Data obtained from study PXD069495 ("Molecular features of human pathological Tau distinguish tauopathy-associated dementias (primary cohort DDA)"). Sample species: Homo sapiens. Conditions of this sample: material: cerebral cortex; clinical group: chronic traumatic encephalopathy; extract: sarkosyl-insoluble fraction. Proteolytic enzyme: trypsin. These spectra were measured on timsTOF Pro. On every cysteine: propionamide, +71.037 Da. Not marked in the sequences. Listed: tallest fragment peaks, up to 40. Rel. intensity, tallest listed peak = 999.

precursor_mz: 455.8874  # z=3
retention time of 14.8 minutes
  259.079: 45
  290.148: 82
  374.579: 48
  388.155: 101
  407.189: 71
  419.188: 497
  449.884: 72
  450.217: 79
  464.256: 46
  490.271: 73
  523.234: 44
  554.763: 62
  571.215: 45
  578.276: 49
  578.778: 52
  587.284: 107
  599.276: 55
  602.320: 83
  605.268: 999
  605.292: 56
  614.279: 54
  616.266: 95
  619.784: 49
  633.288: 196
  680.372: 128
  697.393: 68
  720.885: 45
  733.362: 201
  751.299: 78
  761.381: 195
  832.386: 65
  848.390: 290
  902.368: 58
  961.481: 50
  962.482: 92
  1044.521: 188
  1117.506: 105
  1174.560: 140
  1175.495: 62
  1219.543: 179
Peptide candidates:
#1 KEM[Oxidation]IDKWEDR, probability 0.99
Error: +0.7 ppm
Matched intensity: 63%
Bonds covered: 7 of 9
Source protein: Spectrin beta chain, non-erythrocytic 1 (SPTBN1, Q01082)
Protein positions: 2000-2009
Taxon: Homo sapiens
Order not shown by the fragments: K1-E2, D9-R10
Peaks accounted for:
- y2, 290.148
- b3-NH3, 388.155
- y3, 419.188
- p-H2O(3+), 449.884
- p-NH3(3+), 450.217
- y8(2+), 554.763
- y4, 605.268
- a5, 605.292
- b5-NH3, 616.266
- b5, 633.288
- y5, 733.362
- b6, 761.381
- y6, 848.390
- y7, 961.481
- y9-H2O, 1219.543